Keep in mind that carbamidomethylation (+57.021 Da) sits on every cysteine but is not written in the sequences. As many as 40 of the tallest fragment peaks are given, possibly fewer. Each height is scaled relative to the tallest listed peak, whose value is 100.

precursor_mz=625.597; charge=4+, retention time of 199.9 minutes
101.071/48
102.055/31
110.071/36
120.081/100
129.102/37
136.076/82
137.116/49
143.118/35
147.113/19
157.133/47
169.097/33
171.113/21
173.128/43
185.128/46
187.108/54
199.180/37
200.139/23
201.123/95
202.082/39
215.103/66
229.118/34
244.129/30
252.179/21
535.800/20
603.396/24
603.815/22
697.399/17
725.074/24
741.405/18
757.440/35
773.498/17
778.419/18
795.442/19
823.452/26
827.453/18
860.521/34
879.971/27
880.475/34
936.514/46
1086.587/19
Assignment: VDLSNVLDLHAFDSLSGISLQKK
Confidence: 0.90
Chemical formula: C111H183N29O36
Theoretical neutral mass: 2498.3381 Da
Cleavages seen: 6 of 22
Residues the ladder does not order: V1-D2, S4-V6, D8-L15, S16-K22
Labelled peaks: 120.081 = imm. F, 215.103 = b2, 187.108 = a2, 101.071 = imm. Q, 936.514 = y17++, 129.102 = y1-H2O, 110.071 = imm. H, 880.475 = y16++ isotope, 860.521 = y8, 879.971 = y16++, 1086.587 = y20++, 147.113 = y1

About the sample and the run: The sample is from Homo sapiens. Sample details: material: prostate tissue (FFPE radical prostatectomy); extract: whole cell protein extract, SAX fractionated; method: Super-SILAC spike-in reference, Q Exactive. For digestion, trypsin was used. Spectra were acquired by HCD fragmentation.